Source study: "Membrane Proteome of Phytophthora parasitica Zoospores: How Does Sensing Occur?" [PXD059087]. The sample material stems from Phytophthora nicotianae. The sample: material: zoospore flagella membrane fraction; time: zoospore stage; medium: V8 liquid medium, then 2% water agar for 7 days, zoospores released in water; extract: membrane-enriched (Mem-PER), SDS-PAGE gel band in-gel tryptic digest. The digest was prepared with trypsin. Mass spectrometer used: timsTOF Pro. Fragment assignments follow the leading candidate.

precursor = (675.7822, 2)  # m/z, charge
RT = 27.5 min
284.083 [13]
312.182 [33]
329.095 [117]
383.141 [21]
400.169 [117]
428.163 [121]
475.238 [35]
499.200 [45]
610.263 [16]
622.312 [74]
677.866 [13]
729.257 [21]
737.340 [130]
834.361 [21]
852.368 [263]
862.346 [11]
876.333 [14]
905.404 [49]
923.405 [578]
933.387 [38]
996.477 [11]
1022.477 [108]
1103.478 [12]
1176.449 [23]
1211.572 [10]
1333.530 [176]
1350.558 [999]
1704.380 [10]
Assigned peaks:
y2 +HR: 312.182
y4 +FY: 622.312
y5 +D: 737.340
y6 +D: 852.368
y7 +A: 923.405
y8 +V: 1022.477
b3 +C[Carbamidomethyl]AN[Ammonia-loss]: 329.095
b4 +V: 428.163
b5 +A: 499.200
b7 +DD: 729.257
b8 +F: 876.333
b10 +YH: 1176.449
y6-H2O: 834.361
y7-H2O: 905.404
a4: 400.169
prec: 1350.558
Call: C[Carbamidomethyl]AN[Ammonia-loss]VADDFYHR
ID confidence: 0.75
Close rivals: n/a